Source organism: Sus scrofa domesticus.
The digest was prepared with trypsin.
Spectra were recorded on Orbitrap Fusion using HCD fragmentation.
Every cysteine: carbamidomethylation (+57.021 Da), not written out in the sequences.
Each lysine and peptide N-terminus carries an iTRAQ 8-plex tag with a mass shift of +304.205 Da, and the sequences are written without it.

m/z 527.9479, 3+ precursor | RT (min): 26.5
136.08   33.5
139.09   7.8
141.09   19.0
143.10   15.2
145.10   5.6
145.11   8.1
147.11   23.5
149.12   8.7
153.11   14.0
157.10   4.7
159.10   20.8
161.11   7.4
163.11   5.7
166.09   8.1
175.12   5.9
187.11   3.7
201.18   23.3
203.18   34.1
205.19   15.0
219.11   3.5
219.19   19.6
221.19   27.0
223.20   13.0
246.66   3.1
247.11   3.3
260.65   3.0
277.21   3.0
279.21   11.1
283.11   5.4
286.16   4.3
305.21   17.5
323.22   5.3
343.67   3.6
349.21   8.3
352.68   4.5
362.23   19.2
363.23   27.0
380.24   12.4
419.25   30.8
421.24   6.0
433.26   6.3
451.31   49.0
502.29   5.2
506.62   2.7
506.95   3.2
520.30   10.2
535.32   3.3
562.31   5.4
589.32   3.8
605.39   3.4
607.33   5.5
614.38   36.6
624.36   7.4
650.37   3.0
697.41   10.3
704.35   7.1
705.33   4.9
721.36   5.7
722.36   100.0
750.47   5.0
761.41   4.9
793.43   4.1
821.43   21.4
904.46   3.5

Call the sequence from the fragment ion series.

Precursor m/z = 527.9479, charge = 3+, neutral mass = 1580.822 Da.

The y-ion series, read from the C-terminus, with a start of 19.018 (water plus a proton):
y1 451.31: +432.29 = K(+304.21)
y2 614.38: +163.07 = Y
y3 761.41: +147.03 = M(+15.99)
Step from the last y ion to MH+: 820.42 = an open gap

Take a proton (1.007) as the start and read the b series from the N-terminus:
b1 419.25: +418.24 = N with the terminal +304.21
b2 520.30: +101.05 = T
b3 607.33: +87.03 = S
b4 722.36: +115.03 = D
b5 821.43: +99.07 = V
The gap from the last b ion to the whole peptide (MH+, less water) is 742.39, which corresponds to an open gap

The peptide in the match is NTSDVM(ox)YK, at 1580.833 Da by calculation.

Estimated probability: 0.99
Ion assignments:
136.08: Imm-Y
305.21: whole tag
419.25: b1
451.31: y1
502.29: b2-H2O
506.62: parent-CH4SO^3
506.95: parent-CH4SO^3 M+1
520.30: b2
589.32: b3-H2O
607.33: b3
614.38: y2
697.41: y3-CH4SO
704.35: b4-H2O
705.33: b4-NH3
722.36: b4
761.41: y3
793.43: a5
821.43: b5
904.46: b6-CH4SO